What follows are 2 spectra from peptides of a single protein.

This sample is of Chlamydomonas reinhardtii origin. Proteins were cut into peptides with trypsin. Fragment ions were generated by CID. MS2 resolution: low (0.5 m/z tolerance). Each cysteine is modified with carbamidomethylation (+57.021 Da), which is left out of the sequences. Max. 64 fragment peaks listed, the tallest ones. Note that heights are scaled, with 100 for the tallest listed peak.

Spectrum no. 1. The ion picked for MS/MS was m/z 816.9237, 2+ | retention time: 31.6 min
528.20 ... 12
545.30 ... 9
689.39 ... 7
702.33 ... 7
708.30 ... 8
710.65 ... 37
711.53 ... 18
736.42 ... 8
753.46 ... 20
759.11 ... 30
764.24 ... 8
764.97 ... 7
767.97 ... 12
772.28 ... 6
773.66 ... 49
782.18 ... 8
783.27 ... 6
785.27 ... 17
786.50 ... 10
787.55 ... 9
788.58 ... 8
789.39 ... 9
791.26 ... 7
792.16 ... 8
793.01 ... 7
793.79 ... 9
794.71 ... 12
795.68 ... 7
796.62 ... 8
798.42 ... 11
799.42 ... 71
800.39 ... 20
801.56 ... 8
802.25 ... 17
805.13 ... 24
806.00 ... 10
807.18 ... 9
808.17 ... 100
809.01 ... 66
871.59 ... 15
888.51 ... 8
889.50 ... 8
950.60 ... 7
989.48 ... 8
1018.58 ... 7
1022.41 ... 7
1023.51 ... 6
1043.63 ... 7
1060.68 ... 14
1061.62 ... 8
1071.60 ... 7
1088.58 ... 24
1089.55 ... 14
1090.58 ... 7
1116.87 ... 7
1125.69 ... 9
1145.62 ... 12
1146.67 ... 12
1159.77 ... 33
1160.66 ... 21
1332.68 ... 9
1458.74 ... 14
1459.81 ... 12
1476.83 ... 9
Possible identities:
#1 RGYNVQSLAVGPSER | 99%
Ion assignments: p-18^2 at 808.17, y(13)^2 at 710.65, b(10) at 1088.58, b(14) at 1458.74, b(10) iso1 at 1089.55, b(11) at 1145.62, b(14) iso1 at 1459.81, y(5)-17 at 528.20, y(14) at 1476.83, y(5) at 545.30, b(9) at 989.48, b(10)-17 at 1071.60, y(10) at 1043.63

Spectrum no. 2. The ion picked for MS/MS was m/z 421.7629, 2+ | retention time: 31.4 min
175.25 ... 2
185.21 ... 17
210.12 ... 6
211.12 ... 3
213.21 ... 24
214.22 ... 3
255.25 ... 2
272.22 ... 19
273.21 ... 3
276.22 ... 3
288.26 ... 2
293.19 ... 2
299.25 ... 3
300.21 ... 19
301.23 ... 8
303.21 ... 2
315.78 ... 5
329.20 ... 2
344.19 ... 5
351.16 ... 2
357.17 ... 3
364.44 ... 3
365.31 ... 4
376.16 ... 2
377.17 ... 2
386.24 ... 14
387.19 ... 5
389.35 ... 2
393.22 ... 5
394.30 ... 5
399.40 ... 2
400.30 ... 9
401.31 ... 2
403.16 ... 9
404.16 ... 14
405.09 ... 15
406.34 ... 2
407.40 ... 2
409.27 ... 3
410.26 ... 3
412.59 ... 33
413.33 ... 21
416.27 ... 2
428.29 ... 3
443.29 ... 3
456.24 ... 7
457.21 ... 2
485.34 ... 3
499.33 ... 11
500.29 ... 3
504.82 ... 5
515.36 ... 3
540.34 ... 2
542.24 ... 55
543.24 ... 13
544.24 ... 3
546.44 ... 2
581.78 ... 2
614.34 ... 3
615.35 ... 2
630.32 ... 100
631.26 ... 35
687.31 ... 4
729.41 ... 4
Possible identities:
#1 IVMVVPGK | 98%
Ion assignments: y(6) at 630.32, b(5) at 542.24, y(6) iso1 at 631.26, p-18^2 at 412.59, b(2) at 213.21, a(2) at 185.21, b(5) iso1 at 543.24, y(5) at 499.33, y(4) at 400.30, y(3) at 301.23, b(3) at 344.19, y(7) at 729.41, b(4) at 443.29, y(5) iso1 at 500.29, y(4) iso1 at 401.31

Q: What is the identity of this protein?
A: ACT domain-containing protein (CHLRE_01g055453v5, A0A2K3E8D8).

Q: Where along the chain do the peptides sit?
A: RGYNVQSLAVGPSER (338-352), IVMVVPGK (358-365).

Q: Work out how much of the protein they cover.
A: Residues covered: 23; residues in the protein: 492; coverage: 5%.